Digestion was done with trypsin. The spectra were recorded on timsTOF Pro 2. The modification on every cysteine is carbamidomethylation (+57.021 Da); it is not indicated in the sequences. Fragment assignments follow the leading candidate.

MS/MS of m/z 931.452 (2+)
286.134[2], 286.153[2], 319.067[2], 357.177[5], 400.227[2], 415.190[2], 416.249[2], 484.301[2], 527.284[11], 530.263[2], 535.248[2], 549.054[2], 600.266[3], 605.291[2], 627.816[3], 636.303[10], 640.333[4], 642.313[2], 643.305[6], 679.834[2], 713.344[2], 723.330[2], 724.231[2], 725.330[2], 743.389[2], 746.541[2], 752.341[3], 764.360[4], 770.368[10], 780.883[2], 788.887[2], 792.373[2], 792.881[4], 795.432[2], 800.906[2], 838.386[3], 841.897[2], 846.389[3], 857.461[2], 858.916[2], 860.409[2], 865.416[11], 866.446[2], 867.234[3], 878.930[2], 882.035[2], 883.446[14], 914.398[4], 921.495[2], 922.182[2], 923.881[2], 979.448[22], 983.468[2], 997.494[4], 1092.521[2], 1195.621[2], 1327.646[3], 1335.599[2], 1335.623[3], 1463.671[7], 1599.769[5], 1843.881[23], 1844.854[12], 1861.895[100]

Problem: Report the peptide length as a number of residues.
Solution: Its length is 16 residues.

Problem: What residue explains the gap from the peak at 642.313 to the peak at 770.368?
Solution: With a residue mass of 128.059, glutamine (Q) matches the gap of 128.055.

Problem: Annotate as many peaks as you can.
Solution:
m/z 357.177: int. DLQ
m/z 527.284: b5
m/z 535.248: y4
m/z 636.303: y5
m/z 642.313: b6
m/z 723.330: y12-H2O²⁺
m/z 764.360: y6
m/z 770.368: b7
m/z 788.887: y13²⁺
m/z 846.389: y14²⁺
m/z 865.416: y7
m/z 883.446: b8
m/z 979.448: y8
m/z 997.494: b9
m/z 1092.521: y9
m/z 1327.646: b12
m/z 1335.623: y11
m/z 1463.671: y12
m/z 1861.895: precursor

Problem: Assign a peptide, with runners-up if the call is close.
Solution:
1. AVDLQDQINTQTQEMK (confident)

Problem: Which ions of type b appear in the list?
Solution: b5, b6, b7, b8, b9 and b12.